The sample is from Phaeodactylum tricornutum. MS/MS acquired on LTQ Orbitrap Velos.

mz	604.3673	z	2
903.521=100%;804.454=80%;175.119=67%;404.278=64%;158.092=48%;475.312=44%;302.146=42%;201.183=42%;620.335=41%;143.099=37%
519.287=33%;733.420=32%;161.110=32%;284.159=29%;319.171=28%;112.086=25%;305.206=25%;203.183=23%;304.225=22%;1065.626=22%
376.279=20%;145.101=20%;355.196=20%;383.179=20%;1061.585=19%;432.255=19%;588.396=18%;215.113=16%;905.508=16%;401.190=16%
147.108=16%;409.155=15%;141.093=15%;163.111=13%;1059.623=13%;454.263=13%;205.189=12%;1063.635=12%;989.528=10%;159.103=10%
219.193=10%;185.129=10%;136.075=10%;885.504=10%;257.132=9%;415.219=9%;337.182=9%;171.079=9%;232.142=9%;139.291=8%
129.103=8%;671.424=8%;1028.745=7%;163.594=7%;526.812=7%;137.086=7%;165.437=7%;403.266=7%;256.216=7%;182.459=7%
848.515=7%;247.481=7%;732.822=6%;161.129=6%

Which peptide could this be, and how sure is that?
(+304.21)-VALTSISGR
Confidence: 99%

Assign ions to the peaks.
112.086: Imm-R-NH3; 158.092: y1-NH3; 175.119: y1; 185.129: internal AL; 215.113: y2-NH3; 232.142: y2; 302.146: y3-NH3; 305.206: intact tag; 319.171: y3; 404.278: b1; 432.255: y4; 475.312: b2; 519.287: y5; 588.396: b3; 620.335: y6; 733.420: y7; 804.454: y8